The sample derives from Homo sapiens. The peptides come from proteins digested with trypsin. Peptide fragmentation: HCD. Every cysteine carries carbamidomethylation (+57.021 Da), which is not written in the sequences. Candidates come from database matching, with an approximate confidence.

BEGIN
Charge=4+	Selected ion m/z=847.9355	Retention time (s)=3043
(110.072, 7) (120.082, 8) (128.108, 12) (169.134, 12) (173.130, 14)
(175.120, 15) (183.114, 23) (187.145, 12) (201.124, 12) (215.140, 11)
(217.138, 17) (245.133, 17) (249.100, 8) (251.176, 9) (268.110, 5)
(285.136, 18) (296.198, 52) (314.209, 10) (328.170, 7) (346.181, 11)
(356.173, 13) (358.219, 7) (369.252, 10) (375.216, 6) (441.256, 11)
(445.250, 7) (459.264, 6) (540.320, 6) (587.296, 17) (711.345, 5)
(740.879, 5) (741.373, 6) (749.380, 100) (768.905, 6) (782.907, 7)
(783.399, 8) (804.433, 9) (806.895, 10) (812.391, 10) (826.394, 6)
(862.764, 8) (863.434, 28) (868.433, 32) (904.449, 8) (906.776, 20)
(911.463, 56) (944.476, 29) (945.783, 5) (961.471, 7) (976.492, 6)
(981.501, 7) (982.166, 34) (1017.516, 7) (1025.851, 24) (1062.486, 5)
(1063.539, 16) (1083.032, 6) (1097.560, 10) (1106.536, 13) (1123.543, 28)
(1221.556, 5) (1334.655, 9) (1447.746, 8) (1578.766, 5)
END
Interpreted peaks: [(175.120, "y1+"), (711.345, "y6+"), (356.173, "y6++"), (812.391, "y7+"), (911.463, "y8+"), (1123.543, "y10+"), (749.380, "y13++"), (806.895, "y14++"), (863.434, "y15++"), (981.501, "y17++"), (868.433, "y22+++"), (906.776, "y23+++"), (944.476, "y24+++"), (982.166, "y25+++"), (1025.851, "y26+++"), (1063.539, "y27+++"), (201.124, "b2+"), (314.209, "b3+"), (445.250, "b4+"), (782.907, "b13++"), (904.449, "y16-NH3++"), (183.114, "b2-H2O+"), (296.198, "b3-H2O+"), (540.320, "b5-H2O+"), (173.130, "a2+"), (187.145, "internal-TL-CO"), (215.140, "internal-TL"), (217.138, "internal-LM-CO"), (245.133, "internal-LM"), (328.170, "internal-TLM-H2O"), (346.181, "internal-TLM"), (358.219, "internal-LML"), (375.216, "internal-AFR"), (459.264, "internal-TLML"), (110.072, "Imm-H"), (120.082, "Imm-F")]
Best candidate: VTLMLLDQNNREHVIDAFRPDVTSSSFQR, confident
Modifications: none
Formula: C146H234N44O47S
Error: +4.0 ppm
Explained intensity: 74%
Bond coverage: 16 of 28
Protein: TNF receptor-associated factor 2 (TRAF2, Q12933)
Protein positions: 430-458
Precursor neutral mass: 3387.713 Da
Residues the ladder does not order: V1-T2, Q8-E12, A17-R19, P20-D21, S24-Q28